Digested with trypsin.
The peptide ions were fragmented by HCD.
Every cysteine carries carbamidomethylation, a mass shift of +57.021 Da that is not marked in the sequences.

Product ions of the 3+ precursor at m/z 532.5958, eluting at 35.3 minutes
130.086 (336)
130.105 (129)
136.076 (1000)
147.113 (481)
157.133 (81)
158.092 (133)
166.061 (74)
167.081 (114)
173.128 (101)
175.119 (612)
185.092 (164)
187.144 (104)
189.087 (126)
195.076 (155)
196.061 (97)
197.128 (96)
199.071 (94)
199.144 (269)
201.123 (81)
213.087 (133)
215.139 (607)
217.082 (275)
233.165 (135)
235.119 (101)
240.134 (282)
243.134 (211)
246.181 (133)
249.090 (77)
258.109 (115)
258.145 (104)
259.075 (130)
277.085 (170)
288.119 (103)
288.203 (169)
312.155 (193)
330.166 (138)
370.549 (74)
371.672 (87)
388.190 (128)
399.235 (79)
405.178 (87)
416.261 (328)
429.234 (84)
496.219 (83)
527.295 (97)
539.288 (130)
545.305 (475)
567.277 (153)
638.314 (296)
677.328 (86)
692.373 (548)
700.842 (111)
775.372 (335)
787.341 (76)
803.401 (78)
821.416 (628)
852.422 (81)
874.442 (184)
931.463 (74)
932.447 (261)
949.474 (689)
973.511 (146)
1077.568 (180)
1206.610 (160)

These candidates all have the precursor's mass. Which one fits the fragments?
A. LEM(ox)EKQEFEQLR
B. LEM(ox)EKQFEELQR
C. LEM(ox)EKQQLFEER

A: LEM(ox)EKQEFEQLR.

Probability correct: 0.99
Fragment assignments: 158.09 y1-17 | 175.12 y1 | 215.14 a2 | 240.13 EK-18 internal | 243.13 b2 | 249.09 EM(ox)-28 internal | 258.11 QE internal | 258.15 EK internal | 259.08 EM(ox)-18 internal | 277.09 EM(ox) internal | 288.20 y2 | 388.19 b6^2 | 399.24 y3-17 | 405.18 M(ox)EK internal | 416.26 y3 | 527.30 y4-18 | 539.29 y8^2 | 545.31 y4 | 677.33 y10^2 | 692.37 y5 | 775.37 b6 | 803.40 y6-18 | 821.42 y6 | 931.46 y7-18 | 932.45 y7-17 | 949.47 y7 | 1077.57 y8 | 1206.61 y9